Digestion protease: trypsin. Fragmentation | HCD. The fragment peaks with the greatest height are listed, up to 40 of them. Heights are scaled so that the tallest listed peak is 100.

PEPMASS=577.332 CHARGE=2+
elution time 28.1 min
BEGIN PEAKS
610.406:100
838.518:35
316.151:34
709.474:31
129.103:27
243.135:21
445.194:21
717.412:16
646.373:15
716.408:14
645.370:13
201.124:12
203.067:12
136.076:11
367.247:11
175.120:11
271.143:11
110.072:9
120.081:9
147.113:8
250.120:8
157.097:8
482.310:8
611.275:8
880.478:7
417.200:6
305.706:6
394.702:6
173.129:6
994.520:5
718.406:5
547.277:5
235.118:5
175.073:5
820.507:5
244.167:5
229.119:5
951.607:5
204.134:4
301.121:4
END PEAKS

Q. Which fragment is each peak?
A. 147.11 y1+ +K | 244.17 y2+ +P | 610.41 y5+ +PLR | 305.71 y5++ | 709.47 y6+ +V | 838.52 y7+ +E | 951.61 y8+ +L | 203.07 b2+ +SD | 316.15 b3+ +L | 445.19 b4+ +E | 129.10 y1-H2O+ | 820.51 y7-H2O+ | 175.07 a2+ | 417.20 a4+ | 201.12 internal DL-CO | 229.12 internal DL | 243.14 internal LE | 367.25 internal PLR

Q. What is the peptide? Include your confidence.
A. SDLEVPLRPK
Chance of being right: 99%

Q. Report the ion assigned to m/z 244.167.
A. The peak at m/z 244.167 comes from y2+, that is, the last 2 residues (PK), charge 1+.